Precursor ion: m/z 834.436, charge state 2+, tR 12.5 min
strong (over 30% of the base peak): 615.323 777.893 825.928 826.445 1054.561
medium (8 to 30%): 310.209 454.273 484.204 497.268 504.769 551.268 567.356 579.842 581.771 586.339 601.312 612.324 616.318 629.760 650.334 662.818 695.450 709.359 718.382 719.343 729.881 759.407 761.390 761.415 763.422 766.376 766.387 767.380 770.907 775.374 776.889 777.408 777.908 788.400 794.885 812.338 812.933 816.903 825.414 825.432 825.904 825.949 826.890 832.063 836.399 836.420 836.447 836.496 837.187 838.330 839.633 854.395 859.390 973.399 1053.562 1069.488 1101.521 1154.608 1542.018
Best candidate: IPVGSLKNEDTPNRQ, 99%
Formula: C70H118N22O25; Calculated mass: 1666.8638 Da; Explained intensity: 39%; Bond coverage: 9 of 14; Protein: Secretogranin-2 (Scg2, Q03517); Species: Mus musculus; Residues whose order the peaks leave open: P2-V3, G4-S5, E9-D10, P12-R14
Ion assignments: b3 at 310.209; b5 at 454.273; y9^2 at 551.268; b6 at 567.356; y5 at 615.323; b7 at 695.450; b14^2 at 761.415; y14^2 at 777.893; parent-H2O^2 at 825.432; parent-NH3^2 at 825.928; y7 at 859.390; b10 at 1053.562; y9 at 1101.521; b11 at 1154.608

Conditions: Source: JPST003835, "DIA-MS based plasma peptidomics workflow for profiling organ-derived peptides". Organism(s): Mus musculus. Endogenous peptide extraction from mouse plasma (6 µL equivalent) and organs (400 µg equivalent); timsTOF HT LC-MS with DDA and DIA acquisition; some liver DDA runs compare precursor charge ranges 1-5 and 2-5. Recorded for this sample: material: hippocampus; extract: endogenous peptide extract. These are peptides measured without any protease digest. The spectra were recorded on timsTOF HT.